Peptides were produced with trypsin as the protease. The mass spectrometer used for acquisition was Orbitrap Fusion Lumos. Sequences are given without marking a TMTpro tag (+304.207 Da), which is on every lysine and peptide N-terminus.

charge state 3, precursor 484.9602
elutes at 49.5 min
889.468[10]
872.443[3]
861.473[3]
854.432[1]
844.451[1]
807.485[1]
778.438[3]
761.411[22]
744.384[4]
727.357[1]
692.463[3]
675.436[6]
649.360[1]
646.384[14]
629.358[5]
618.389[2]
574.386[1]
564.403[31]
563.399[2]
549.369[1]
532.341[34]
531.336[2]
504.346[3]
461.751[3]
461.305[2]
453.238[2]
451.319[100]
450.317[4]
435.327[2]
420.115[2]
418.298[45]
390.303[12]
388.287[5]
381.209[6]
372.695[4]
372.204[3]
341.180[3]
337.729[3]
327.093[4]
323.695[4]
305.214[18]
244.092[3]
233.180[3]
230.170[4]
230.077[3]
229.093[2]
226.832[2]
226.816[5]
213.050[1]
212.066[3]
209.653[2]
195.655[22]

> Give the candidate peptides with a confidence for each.
INNDQIK
Estimated confidence: firm

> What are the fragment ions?
internal-NN	229.09
internal-ND	230.08
internal-DQ	244.09
whole tag	305.21
a1	390.30
b1	418.30
y1	451.32
a2	504.35
b2	532.34
y2	564.40
a3	618.39
b3-NH3	629.36
b3	646.38
y3-NH3	675.44
y3	692.46
b4-NH3	744.38
b4	761.41
y4	807.49
a5	861.47
b5-NH3	872.44
b5	889.47

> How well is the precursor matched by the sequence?
The m/z should be 484.9604 in theory, so the error is -0.4 ppm.

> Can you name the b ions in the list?
b1, b2, b3, b4 and b5.